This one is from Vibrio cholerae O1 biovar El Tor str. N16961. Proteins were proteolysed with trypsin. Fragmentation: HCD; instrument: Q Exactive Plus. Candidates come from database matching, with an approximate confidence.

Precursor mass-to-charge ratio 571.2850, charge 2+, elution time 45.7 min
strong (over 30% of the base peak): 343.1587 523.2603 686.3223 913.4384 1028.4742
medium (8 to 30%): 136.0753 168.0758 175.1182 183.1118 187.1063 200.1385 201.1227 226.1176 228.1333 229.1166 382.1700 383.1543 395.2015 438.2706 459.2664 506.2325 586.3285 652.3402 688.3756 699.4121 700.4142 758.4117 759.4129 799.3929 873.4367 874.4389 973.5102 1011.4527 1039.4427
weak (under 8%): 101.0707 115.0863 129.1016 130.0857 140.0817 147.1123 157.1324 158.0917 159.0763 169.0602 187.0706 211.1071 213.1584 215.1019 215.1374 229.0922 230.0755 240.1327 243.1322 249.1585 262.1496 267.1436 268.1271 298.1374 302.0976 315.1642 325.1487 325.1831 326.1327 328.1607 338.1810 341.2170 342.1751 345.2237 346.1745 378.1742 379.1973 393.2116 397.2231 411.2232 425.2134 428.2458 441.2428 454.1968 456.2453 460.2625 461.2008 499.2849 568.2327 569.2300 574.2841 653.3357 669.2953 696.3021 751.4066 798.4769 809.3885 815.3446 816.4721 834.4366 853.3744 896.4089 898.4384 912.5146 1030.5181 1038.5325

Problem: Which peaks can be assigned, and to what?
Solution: 101.0707 Imm-Q | 136.0753 Imm-Y | 158.0917 y1-NH3 | 175.1182 y1 | 200.1385 internal-NL-CO | 201.1227 a2 | 211.1071 b2-H2O | 228.1333 internal-NL | 229.1166 b2 | 230.0755 internal-DN | 315.1642 a3 | 325.1487 b3-H2O | 326.1327 b3-NH3 | 338.1810 y2 | 343.1587 b3 | 378.1742 y3-NH3 | 395.2015 y3 | 428.2458 a4 | 456.2453 b4 | 506.2325 y4-NH3 | 523.2603 y4 | 669.2953 y5-NH3 | 686.3223 y5 | 1011.4527 y8-NH3 | 1028.4742 y8

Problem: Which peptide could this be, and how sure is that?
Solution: LDNLYQGYR - 99%

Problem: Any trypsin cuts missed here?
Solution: Missed sites: 0.

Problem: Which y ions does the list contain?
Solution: y1, y2, y3, y4, y5 and y8.

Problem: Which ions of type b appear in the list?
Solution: b2, b3 and b4.